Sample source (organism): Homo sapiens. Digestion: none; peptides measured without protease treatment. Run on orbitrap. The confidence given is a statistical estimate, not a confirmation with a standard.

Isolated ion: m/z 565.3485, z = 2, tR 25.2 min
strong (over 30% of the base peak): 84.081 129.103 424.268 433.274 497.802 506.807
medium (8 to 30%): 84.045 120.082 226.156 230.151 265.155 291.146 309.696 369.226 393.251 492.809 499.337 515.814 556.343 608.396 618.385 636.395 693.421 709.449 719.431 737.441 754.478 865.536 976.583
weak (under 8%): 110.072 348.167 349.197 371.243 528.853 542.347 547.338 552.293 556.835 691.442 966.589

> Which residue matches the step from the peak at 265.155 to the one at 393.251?
The spacing comes out at 128.096. That corresponds to lysine (K), residue mass 128.095.

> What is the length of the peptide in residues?
Residues: 9.

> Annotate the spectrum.
y2	265.155
y3	393.251
b3	371.243
b4	499.337
b5	636.395
b6	737.441
b6++	369.226
b7	865.536
b7++	433.274
b8++	506.807
b5-H2O	618.385
b5-H2O++	309.696
b6-H2O	719.431
b7-H2O++	424.268
b8-H2O++	497.802
a6	709.449
precursor-H2O++	556.343
precursor-NH3++	556.835
internal TK	230.151
immonium K-NH3	84.081
immonium H	110.072
immonium F	120.082

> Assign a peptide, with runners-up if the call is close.
1) RLTKHTKFV - 99%

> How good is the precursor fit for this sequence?
The theoretical value, m/z 565.3457, yields a relative error of +5.0 ppm.